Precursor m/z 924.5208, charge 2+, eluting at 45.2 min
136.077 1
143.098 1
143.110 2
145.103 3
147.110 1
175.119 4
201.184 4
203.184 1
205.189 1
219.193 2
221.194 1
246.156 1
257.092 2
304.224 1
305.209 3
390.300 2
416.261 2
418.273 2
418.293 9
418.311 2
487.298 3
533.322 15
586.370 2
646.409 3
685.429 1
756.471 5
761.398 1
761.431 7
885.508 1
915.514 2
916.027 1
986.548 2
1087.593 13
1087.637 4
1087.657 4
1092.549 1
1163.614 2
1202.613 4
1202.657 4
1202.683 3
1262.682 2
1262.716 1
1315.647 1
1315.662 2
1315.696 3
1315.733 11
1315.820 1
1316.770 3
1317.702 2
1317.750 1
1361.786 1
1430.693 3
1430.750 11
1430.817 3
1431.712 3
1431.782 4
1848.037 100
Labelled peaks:
1848.04 prec
533.32 b2
1087.59 y11
1315.73 y13
1430.75 y14
418.29 b1
761.43 b4
756.47 y8
1202.66 y12
175.12 y1
487.30 y5
646.41 b3
1163.61 b8
915.51 prec-18^2+
1262.68 b9
416.26 y4
986.55 y10
586.37 y6
390.30 a1
685.43 y7
885.51 y9
246.16 y2
916.03 prec-17^2+
Ranked matches:
#1 [iTRAQ8plex]-LDLDTTEAVVAGIAR | firm, 99%
Molecular formula: C73[13C]7H138N21[15N]O27
Monoisotopic mass: 1847.0307 Da
Error: -2.0 ppm
Intensity explained: 73%
Bond coverage: 13 of 14
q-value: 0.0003
Measured neutral mass: 1847.027 Da
Stretches of unproven order: G12-I13

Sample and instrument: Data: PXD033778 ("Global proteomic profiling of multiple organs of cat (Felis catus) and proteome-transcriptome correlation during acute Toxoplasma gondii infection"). Origin (species): Felis catus. Enzymatic digestion was performed using trypsin. The instrument in this experiment was TripleTOF 5600.